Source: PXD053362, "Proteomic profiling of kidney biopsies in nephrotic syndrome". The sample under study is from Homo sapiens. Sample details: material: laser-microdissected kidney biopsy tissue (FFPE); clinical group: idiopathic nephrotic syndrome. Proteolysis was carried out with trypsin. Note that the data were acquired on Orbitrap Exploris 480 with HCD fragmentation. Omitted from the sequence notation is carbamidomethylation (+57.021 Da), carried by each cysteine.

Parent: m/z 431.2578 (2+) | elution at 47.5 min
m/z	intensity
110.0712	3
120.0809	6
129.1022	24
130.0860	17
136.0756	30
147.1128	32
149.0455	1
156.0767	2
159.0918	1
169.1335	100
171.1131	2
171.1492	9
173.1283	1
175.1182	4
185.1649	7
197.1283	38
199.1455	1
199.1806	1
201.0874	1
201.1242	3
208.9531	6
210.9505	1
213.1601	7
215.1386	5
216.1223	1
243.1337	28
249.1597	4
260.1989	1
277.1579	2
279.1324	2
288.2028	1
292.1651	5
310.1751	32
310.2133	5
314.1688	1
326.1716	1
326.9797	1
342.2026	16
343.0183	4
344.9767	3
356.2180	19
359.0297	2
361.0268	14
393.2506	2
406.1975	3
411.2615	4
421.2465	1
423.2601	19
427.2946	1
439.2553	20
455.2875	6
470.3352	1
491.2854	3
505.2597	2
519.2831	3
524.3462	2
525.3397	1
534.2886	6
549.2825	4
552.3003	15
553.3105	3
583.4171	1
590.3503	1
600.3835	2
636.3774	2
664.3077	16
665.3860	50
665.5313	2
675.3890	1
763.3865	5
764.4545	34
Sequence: PVIELYK - almost certain
Chemical formula: C42H68N8O11; Calculated monoisotopic mass: 860.5008 Da; Precursor mass error: +0.3 ppm; Matched intensity: 80%; Backbone bonds with an ion: 6 of 6; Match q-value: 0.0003; From protein: Adenylate kinase 4, mitochondrial (AK4, P27144); Residues: 180-186; Organism: Homo sapiens
Assigned peaks:
y1-18: 129.10
y1-17: 130.09
imm Y: 136.08
y1: 147.11
a2: 169.13
VI-28 internal: 185.16
b2: 197.13
VI internal: 213.16
IE-28 internal: 215.14
IE internal: 243.13
y2-18: 292.17
y2: 310.18
b3: 310.21
VIE internal: 342.20
IEL internal: 356.22
ELY internal: 406.20
a4: 411.26
b4-18: 421.25
y3: 423.26
b4: 439.26
VIEL internal: 455.29
IELY internal: 519.28
y4-18: 534.29
y4: 552.30
y5: 665.39
y6: 764.45